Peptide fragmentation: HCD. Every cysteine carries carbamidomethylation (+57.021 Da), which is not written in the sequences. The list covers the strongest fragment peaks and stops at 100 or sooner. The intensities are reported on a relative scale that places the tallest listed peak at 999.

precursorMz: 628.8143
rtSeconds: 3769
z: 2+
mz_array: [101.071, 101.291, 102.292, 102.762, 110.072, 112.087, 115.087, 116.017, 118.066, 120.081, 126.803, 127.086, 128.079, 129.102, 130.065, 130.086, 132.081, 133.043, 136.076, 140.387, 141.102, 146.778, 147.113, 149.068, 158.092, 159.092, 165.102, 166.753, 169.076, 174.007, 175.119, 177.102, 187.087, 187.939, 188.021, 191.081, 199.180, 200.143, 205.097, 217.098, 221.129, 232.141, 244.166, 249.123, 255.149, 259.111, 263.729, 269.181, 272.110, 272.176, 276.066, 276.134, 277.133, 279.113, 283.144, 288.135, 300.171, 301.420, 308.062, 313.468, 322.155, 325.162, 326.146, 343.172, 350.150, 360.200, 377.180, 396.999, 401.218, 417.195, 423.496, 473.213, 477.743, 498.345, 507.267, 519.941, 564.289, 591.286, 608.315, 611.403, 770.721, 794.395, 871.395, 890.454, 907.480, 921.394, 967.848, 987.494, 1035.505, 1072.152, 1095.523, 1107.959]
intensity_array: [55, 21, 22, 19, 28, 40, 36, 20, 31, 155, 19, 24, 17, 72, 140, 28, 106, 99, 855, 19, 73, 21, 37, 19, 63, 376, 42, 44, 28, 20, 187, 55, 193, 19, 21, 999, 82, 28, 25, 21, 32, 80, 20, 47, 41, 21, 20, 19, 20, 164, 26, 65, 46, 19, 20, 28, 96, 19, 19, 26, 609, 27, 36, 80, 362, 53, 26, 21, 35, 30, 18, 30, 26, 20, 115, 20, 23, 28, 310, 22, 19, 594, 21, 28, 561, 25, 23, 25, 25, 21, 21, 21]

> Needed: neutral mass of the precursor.
1255.614 Da, the result of (m/z minus 1.00728) times 2.

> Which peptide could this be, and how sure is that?
YWLWTFQGR, 0.99

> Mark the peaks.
[(101.071, "immonium Q"), (112.087, "immonium R-NH3"), (120.081, "immonium F"), (136.076, "immonium Y"), (158.092, "y1-NH3"), (159.092, "immonium W"), (175.119, "y1"), (221.129, "int. TF-CO"), (232.141, "y2"), (249.123, "int. TF"), (272.176, "int. WL-CO"), (276.134, "int. FQ"), (288.135, "int. WT"), (300.171, "int. WL"), (322.155, "a2"), (343.172, "y3-NH3"), (350.150, "b2"), (360.200, "y3"), (377.180, "int. TFQ"), (401.218, "int. LWT"), (507.267, "y4"), (591.286, "y5-NH3"), (608.315, "y5"), (794.395, "y6"), (890.454, "y7-NH3"), (907.480, "y7")]

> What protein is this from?
Eukaryotic translation initiation factor 3 subunit B (EIF3B, P55884), residues 681 to 689.

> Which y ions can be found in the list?
y1, y2, y3, y4, y5, y6 and y7.

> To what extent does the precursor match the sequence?
The calculated value is m/z 628.8142, and the resulting error is +0.2 ppm.